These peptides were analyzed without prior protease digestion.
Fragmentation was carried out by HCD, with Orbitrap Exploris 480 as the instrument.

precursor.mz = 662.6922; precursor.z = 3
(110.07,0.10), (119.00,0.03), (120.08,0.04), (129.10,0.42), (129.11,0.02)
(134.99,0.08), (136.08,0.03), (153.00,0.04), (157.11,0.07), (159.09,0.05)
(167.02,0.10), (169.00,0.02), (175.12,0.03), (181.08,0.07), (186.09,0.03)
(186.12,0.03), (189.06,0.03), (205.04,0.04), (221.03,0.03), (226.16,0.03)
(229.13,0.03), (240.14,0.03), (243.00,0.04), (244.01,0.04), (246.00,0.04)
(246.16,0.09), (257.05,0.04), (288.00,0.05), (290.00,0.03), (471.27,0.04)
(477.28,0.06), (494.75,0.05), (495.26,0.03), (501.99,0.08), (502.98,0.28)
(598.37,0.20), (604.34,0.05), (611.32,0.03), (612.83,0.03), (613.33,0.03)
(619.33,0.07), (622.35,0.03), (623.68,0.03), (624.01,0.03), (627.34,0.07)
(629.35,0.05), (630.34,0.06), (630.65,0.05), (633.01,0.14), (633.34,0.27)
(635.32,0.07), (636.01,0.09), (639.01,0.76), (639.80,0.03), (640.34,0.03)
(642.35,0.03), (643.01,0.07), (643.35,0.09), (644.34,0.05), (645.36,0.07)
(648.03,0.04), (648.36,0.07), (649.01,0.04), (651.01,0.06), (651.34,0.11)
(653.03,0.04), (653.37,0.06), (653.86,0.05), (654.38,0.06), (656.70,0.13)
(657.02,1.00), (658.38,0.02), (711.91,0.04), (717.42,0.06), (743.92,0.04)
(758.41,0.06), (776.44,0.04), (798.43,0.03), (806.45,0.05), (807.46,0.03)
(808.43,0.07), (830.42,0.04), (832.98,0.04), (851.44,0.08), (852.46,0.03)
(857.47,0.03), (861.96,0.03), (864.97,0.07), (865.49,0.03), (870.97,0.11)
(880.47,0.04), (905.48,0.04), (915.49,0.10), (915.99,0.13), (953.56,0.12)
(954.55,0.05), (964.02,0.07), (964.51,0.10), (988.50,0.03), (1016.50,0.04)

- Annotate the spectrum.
  * 129.11 = a1
* 159.09 = immonium W
* 229.13 = y2-NH3
* 246.16 = y2
* 471.27 = b4
* 477.28 = y8-NH3++
* 604.34 = y5
* 622.35 = y10++
* 635.32 = b11++
* 656.70 = prec-H2O+++
* 657.02 = prec-NH3+++
* 717.42 = y6
* 758.41 = y13++
* 806.45 = b14++
* 830.42 = b8
* 851.44 = y15++
* 861.96 = b15-H2O++
* 870.97 = b15++
* 915.49 = y16++
* 915.99 = y16++ iso1
* 953.56 = y8-NH3
* 988.50 = a9
* 1016.50 = b9

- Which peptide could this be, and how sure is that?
  RKGESGQSWPRLTKERA (confidence 0.99)

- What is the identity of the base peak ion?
  m/z 657.02 is assigned as prec-NH3+++, that is, the whole peptide after loss of ammonia.

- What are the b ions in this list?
  b4, b8, b9, b11, b14 and b15.